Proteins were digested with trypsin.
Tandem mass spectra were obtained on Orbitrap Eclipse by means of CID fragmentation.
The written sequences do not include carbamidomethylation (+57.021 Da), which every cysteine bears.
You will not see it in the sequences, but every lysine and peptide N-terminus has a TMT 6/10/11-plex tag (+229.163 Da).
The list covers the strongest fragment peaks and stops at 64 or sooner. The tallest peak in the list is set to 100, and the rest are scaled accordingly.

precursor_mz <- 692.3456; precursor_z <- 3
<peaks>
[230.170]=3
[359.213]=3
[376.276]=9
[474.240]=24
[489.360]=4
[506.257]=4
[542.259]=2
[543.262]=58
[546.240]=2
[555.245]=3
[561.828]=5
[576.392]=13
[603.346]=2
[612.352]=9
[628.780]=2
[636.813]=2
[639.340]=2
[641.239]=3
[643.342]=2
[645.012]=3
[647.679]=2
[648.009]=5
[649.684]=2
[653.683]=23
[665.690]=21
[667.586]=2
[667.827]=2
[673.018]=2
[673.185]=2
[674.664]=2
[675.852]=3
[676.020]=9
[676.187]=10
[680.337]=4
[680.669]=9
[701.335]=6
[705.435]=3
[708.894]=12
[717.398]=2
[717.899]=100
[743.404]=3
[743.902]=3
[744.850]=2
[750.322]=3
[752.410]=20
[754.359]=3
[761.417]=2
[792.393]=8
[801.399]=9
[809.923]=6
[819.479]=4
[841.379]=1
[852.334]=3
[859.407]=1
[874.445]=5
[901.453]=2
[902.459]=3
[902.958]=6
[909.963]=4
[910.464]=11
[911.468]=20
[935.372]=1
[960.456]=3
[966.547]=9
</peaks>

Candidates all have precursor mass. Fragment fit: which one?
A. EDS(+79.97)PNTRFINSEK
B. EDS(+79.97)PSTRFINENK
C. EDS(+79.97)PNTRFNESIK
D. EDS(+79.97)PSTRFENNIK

Option C: EDS(+79.97)PNTRFNESIK. Matching b and y ions: 13 for A, 6 for B, 17 for C and 7 for D.

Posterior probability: 99%
Peak labels: {"376.276": "y1", "489.360": "y2", "576.392": "y3", "705.435": "y4", "819.479": "y5", "966.547": "y6", "561.828": "y7++", "612.352": "y8++", "717.899": "y10++", "801.399": "y11++", "359.213": "b1", "474.240": "b2", "641.239": "b3", "852.334": "b5", "555.245": "b7++", "628.780": "b8++", "750.322": "b10++", "603.346": "y8-H2O++", "708.894": "y10-H2O++", "752.410": "y11-H3PO4++", "792.393": "y11-H2O++", "809.923": "y12-H3PO4++", "543.262": "b3-H3PO4", "754.359": "b5-H3PO4", "935.372": "b6-H2O", "506.257": "b7-H3PO4++", "546.240": "b7-H2O++", "636.813": "b9-H3PO4++", "701.335": "b10-H3PO4++", "744.850": "b11-H3PO4++", "841.379": "b12-H2O++", "230.170": "cleaved tag"}